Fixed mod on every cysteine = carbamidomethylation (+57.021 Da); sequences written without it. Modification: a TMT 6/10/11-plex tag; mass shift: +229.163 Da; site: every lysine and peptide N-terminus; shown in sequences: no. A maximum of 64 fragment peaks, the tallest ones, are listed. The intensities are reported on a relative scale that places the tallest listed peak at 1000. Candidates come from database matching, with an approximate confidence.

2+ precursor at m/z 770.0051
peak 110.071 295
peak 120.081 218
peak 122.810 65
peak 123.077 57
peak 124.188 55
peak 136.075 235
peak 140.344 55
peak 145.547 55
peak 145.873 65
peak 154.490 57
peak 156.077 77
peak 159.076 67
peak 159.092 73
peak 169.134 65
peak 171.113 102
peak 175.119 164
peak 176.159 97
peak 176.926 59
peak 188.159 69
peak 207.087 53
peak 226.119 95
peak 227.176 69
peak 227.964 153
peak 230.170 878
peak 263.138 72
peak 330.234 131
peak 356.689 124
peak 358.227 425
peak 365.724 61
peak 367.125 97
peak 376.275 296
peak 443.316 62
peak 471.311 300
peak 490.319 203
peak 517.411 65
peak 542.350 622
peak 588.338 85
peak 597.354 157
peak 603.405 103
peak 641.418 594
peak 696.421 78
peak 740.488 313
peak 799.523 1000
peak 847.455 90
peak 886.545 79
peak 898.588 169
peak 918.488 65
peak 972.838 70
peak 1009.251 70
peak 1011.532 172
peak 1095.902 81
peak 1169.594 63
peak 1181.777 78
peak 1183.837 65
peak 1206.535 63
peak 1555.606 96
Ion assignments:
  376.275 y(1)
  490.319 y(2)
  603.405 y(3)
  799.523 y(5)
  898.588 y(6)
  1181.777 y(9)
  358.227 b(1)
  471.311 b(2)
  542.350 b(3)
  641.418 b(4)
  740.488 b(5)
  330.234 a(1)
  443.316 a(2)
  171.113 AV internal
  230.170 intact tag
Rank 1: QLAVVPVLNK [very high, 99%]
PTMs: only the fixed ones; Formula: C66[13C]8H129N15[15N]2O17; Mass error: -0.3 ppm; Bonds covered: 8 of 9; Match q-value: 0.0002; Neutral mass: 1537.996 Da; Residues the ladder does not order: P6-V7

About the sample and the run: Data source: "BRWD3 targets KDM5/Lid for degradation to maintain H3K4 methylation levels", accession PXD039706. The sample was taken from Drosophila melanogaster. Recorded for this sample: material: embryos; time: 18-24 h after egg laying; extract: anti-HA immunoprecipitation; mixed conditions: BRWD3-HA IP and Oregon-R control IP, 3 replicates each. Digest: trypsin. Fragmentation by HCD; spectra measured on Orbitrap Fusion.